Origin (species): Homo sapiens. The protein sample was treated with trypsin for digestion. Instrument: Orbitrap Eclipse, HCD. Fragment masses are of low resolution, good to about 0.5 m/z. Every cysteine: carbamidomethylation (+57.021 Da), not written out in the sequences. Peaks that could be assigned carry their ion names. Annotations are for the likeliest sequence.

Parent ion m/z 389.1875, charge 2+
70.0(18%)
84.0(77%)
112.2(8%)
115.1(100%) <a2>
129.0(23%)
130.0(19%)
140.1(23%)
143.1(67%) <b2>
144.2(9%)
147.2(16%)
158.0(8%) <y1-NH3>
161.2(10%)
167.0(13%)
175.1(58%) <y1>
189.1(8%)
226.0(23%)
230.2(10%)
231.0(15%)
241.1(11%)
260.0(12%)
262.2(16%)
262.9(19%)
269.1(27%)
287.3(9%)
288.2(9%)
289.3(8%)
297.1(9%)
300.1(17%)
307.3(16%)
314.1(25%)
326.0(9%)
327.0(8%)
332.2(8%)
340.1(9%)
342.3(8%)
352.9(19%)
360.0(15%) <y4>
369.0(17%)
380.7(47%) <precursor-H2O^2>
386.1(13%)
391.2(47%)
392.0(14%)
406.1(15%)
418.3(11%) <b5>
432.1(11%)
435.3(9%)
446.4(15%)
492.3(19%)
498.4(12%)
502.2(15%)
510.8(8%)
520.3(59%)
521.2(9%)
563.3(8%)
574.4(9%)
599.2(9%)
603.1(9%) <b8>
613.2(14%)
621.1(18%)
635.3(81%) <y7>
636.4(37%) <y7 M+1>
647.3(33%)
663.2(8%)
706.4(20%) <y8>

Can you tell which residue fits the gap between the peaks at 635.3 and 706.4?
gap=71.1; residue=alanine (A); residue mass=71.0

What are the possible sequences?
AAGMSGAGR
Estimated confidence: 0.90

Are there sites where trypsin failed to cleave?
There are none.